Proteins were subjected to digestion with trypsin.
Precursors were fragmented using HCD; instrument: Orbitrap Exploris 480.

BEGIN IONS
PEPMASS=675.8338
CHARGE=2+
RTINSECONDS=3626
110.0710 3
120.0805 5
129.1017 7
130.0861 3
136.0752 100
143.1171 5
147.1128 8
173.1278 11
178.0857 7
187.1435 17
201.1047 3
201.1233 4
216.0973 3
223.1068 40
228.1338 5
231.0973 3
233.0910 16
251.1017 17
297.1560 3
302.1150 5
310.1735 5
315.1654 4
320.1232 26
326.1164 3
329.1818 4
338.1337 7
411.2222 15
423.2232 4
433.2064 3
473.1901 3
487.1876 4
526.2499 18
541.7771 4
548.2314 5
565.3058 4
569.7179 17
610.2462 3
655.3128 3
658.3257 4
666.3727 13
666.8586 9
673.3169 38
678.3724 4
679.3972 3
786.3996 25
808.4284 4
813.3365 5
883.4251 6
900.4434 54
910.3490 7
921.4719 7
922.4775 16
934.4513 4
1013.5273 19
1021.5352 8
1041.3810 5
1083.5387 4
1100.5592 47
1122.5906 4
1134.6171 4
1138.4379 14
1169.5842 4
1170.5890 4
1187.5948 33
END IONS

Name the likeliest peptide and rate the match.
YSSLNLFDTYK
Chance of being right: 90%

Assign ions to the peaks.
120.0805 immonium F; 129.1017 y1-18; 130.0861 y1-17; 136.0752 immonium Y; 147.1128 y1; 173.1278 int SL-28; 201.1233 int SL; 223.1068 a2; 228.1338 int LN; 233.0910 b2-18; 251.1017 b2; 297.1560 int SLN-18; 310.1735 y2; 315.1654 int SLN; 320.1232 b3-18; 338.1337 b3; 411.2222 y3; 433.2064 b4-18; 526.2499 y4; 541.7771 y9-18^2; 548.2314 b5-17; 655.3128 y5-18; 673.3169 y5; 786.3996 y6; 883.4251 y7-17; 900.4434 y7; 1013.5273 y8; 1083.5387 y9-17; 1100.5592 y9; 1169.5842 y10-18; 1170.5890 y10-18 iso1; 1187.5948 y10